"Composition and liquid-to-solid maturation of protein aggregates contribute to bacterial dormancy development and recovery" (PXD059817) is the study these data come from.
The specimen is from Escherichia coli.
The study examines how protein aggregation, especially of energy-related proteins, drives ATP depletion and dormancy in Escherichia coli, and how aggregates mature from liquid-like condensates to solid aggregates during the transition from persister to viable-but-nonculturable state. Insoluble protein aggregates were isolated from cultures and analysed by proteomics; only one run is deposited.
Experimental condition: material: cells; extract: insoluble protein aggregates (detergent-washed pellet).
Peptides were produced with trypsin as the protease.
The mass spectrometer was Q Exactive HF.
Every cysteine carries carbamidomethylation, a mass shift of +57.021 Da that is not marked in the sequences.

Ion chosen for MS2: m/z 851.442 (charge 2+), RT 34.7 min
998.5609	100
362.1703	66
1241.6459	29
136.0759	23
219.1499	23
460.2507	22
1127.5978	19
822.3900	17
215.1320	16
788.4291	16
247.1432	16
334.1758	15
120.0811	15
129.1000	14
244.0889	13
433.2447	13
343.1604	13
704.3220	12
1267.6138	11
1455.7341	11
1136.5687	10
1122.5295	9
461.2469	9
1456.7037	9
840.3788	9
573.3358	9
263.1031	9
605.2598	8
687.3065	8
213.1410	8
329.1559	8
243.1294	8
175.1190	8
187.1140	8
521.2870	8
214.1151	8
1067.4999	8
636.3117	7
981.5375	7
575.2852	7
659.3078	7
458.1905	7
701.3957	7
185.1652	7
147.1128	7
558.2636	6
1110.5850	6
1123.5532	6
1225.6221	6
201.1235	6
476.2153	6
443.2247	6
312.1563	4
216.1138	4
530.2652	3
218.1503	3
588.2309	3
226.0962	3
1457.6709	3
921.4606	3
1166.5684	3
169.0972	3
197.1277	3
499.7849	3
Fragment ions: 147.11 is y1, 218.15 is y2, 460.25 is y4, 573.34 is y5, 701.40 is y6, 788.43 is y7, 998.56 is y9, 499.78 is y9^2+, 1127.60 is y10, 1241.65 is y11, 1455.73 is y13, 247.14 is b2, 362.17 is b3, 461.25 is b4, 575.29 is b5, 704.32 is b6, 201.12 is y2-NH3, 981.54 is y9-NH3, 1110.59 is y10-NH3, 443.22 is b4-H2O, 558.26 is b5-NH3, 687.31 is b6-NH3, 1225.62 is b11-NH3, 219.15 is a2, 334.18 is a3, 433.24 is a4, 263.10 is int FD, 343.16 is int VNE, 458.19 is int DVNE, 476.22 is int FDVN, 120.08 is imm(F)
Putative IDs:
* VFDVNEPLSQINQAK (prob. 99%)
Mods: none
Calculated mass: 1700.8733 Da
Bonds covered: 11 of 14
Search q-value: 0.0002
Protein match: Putative monooxygenase YdhR (ydhR, P0ACX3)
Measured neutral mass: 1700.869 Da
Order taken from the database: V1-F2, P7-L8, N12-Q13
Apparently also in the isolation window: EISSCSNVWDFQAR, charge 2, m/z 849.88; its peaks: 175.12 is y1, 636.31 is y5, 822.39 is y6, 921.46 is y7, 1122.53 is y9